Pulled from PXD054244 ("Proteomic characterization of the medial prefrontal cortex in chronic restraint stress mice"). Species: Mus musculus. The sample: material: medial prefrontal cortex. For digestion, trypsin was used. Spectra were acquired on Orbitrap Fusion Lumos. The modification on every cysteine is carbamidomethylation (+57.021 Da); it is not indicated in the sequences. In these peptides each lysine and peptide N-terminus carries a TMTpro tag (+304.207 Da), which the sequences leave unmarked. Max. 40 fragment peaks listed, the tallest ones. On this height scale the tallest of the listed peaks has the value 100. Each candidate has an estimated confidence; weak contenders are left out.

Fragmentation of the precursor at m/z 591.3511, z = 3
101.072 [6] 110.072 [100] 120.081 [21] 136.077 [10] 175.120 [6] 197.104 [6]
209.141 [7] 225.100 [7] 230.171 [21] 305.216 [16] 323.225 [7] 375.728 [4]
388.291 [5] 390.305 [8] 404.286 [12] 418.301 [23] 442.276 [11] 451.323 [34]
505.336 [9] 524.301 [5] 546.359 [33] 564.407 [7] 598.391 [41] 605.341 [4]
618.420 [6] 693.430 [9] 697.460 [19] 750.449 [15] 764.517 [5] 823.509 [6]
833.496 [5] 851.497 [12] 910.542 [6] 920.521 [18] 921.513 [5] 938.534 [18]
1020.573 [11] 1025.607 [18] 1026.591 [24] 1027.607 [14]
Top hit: LQFGTSHVFK (99%)
Elemental formula: C71[13C]14H132N16[15N]4O20 | Error: +2.1 ppm | Explained intensity: 69% | Backbone bonds with an ion: 9 of 9 | Measured neutral mass: 1771.031 Da | Order taken from the database: none
Peaks accounted for:
451.323 → y1
598.391 → y2
697.460 → y3
418.301 → b1
546.359 → b2
693.430 → b3
750.449 → b4
851.497 → b5
938.534 → b6
605.341 → y8-NH3++
833.496 → b5-H2O
920.521 → b6-H2O
921.513 → b6-NH3
390.305 → a1
823.509 → a5
910.542 → a6
197.104 → internal SH-CO
225.100 → internal SH
101.072 → imm(Q)
110.072 → imm(H)
120.081 → imm(F)
305.216 → intact tag